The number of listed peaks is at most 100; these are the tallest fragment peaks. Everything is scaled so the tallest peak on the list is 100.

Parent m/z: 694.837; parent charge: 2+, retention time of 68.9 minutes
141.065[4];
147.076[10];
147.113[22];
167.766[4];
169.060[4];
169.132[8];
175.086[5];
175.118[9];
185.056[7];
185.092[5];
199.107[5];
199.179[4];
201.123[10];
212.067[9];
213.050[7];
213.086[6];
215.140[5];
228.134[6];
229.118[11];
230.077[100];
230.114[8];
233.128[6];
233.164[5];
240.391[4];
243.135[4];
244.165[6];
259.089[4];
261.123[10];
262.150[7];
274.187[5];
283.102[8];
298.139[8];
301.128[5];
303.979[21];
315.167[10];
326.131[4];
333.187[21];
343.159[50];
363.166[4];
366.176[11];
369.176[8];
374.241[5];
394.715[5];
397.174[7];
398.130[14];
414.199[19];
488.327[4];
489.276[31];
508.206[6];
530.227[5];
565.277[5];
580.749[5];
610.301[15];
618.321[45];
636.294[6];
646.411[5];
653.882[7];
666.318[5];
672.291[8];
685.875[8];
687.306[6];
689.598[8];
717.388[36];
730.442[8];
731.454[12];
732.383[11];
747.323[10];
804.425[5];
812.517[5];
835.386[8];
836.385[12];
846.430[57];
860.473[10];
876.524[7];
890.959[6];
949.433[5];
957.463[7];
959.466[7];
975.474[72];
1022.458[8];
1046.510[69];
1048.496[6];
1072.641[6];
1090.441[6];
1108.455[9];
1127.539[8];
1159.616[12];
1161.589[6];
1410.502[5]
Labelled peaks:
y1 +R 175.118
y2 +S 262.150
y3 +A 333.187
y5 +GV 489.276
y6 +E 618.321
y7 +V 717.388
y8 +E 846.430
y9 +E 975.474
y10 +A 1046.510
b2 +DN 230.077
b3 +L 343.159
b4 +A 414.199
b6 +EE 672.291
y9-18 957.463
b2-18 212.067
b2-17 213.050
b3-17 326.131
b4-17 397.174
a3 315.167
int EV-28 201.123
int NL 228.134
int EV 229.118
Matches:
1. DNLAEEVEGVASR (99%)
Modified residues: none
Molecular formula: C56H93N17O24
Calculated monoisotopic mass: 1387.6579 Da
Bonds covered: 10 of 12
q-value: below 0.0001

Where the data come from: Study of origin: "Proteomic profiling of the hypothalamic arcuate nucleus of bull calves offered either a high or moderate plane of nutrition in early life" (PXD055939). Taxon: Bos taurus. Experimental condition: material: hypothalamic arcuate nucleus. The protein sample was treated with trypsin for digestion. Instrument: Q Exactive HF, HCD.